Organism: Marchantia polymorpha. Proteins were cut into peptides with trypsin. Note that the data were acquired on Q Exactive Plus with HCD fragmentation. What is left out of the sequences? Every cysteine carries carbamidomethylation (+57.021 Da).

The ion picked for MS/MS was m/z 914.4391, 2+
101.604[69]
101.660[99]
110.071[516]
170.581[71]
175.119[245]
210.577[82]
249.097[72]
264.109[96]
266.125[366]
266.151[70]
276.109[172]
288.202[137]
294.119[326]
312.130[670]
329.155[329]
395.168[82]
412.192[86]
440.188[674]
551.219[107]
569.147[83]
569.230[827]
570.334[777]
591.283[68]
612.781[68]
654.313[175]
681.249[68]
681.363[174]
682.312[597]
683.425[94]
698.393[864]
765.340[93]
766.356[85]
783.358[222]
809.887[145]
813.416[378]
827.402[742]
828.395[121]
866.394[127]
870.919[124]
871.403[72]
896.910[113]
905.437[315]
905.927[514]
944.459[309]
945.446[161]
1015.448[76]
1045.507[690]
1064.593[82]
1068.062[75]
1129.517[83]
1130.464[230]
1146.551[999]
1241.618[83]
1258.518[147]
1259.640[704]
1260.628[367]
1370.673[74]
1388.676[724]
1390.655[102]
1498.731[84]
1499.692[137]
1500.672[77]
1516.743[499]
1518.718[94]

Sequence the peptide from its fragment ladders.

The precursor's neutral mass is 1826.864 Da, given m/z 914.4391 and charge 2+.

In the y series, reading runs from the C-terminus and begins at water plus a proton (19.018):
y1 175.119: +156.101 = R
y2 288.202: +113.083 = L/I
y(n) 570.334: +282.132 = an unassigned stretch
y(n) 698.393: +128.059 = Q
y(n) 813.416: +115.023 = D
y(n) 944.459: +131.043 = M
y(n) 1045.507: +101.048 = T
y(n) 1146.551: +101.044 = T
y(n) 1259.640: +113.089 = L/I
y(n) 1388.676: +129.036 = E
y(n) 1516.743: +128.067 = Q
Whole peptide (MH+) minus the last y ion: 311.13 = an unassigned stretch

b series (read from the N-terminus; start 1.007, a proton):
b(n) 312.130: +311.123 = an unassigned stretch
b(n) 440.188: +128.058 = Q
b(n) 569.230: +129.042 = E
b(n) 682.312: +113.082 = L/I
b(n) 783.358: +101.046 = T
b(n) 1015.448: +232.090 = tentatively M + T, order unknown

The steps fix <gap 311.123>QELTTMDQ<gap 282.132>LR, where a mass stands for residues that they leave open. Mass does not tell L from I, so L stands for either.

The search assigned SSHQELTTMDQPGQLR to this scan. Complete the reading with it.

Gap 311.123 -> SSH (311.123)
Gap 282.132 -> PGQ (282.133)
Its calculated mass is 1826.858 Da, and the precursor gives 1826.864.

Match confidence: 99%
Peak annotations: 175.119 y1 +R | 288.202 y2 +L | 570.334 y5 +PGQ | 698.393 y6 +Q | 813.416 y7 +D | 944.459 y8 +M | 1045.507 y9 +T | 1146.551 y10 +T | 1259.640 y11 +L | 1388.676 y12 +E | 1516.743 y13 +Q | 827.402 y14(2+) +H | 870.919 y15(2+) +S | 312.130 b3 +SSH | 440.188 b4 +Q | 569.230 b5 +E | 682.312 b6 +L | 783.358 b7 +T | 1015.448 b9 +TM | 681.363 y6-17 | 1241.618 y11-18 | 1370.673 y12-18 | 1498.731 y13-18 | 294.119 b3-18 | 551.219 b5-18 | 866.394 b8-18 | 412.192 a4 | 905.437 parent-18(2+) | 905.927 parent-17(2+) | 266.125 HQ internal | 395.168 HQE internal | 110.071 Imm-H